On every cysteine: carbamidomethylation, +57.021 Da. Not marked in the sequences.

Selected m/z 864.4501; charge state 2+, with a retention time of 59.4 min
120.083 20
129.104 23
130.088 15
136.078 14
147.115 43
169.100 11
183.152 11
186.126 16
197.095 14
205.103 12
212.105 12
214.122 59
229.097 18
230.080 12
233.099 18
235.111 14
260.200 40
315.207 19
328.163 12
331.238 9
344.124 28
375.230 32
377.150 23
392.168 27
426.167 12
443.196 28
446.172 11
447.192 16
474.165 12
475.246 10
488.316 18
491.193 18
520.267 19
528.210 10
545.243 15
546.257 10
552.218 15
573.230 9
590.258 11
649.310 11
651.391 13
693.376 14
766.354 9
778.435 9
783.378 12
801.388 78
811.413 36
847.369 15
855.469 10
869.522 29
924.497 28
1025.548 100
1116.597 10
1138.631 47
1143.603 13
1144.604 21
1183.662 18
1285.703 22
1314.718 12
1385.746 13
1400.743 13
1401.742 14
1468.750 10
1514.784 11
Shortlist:
1) VNNDFITLCYIDLK, 0.99
Mods: only the fixed ones; Calculated mass: 1726.8600 Da; Explained intensity: 58%; Taxon: Carnobacterium divergens; Measured neutral mass: 1726.886 Da; Residues the ladder does not order: V1-N2, C9-Y10
Peak labels:
mz,ion
1025.548,y(8)
214.122,b(2)
1138.631,y(9)
147.115,y(1)
260.200,y(2)
811.413,y(6)
375.230,y(3)
924.497,y(7)
344.124,internal-NND
443.196,b(4)
377.150,internal-NDF
129.104,y(1)-H2O
1285.703,y(10)
120.083,F immonium
229.097,internal-NN
488.316,y(4)
491.193,internal-NNDF
186.126,a(2)
130.088,y(1)-NH3
552.218,internal-CYID
136.078,Y immonium
1401.742,y(11)+i
197.095,b(2)-NH3
1400.743,y(11)
230.080,internal-ND
426.167,b(4)-NH3
328.163,b(3)
1514.784,y(12)
590.258,b(5)

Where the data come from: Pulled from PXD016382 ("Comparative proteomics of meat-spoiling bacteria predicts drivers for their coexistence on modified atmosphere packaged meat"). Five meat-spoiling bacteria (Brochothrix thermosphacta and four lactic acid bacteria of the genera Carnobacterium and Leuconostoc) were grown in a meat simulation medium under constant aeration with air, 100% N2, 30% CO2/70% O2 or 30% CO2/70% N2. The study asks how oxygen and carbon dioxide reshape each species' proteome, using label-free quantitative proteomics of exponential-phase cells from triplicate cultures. Experimental condition: material: bacterial cells; medium: meat simulation medium; time: exponential growth phase. Proteins were proteolysed with trypsin. Tandem mass spectra were obtained on Q Exactive HF-X by means of HCD fragmentation.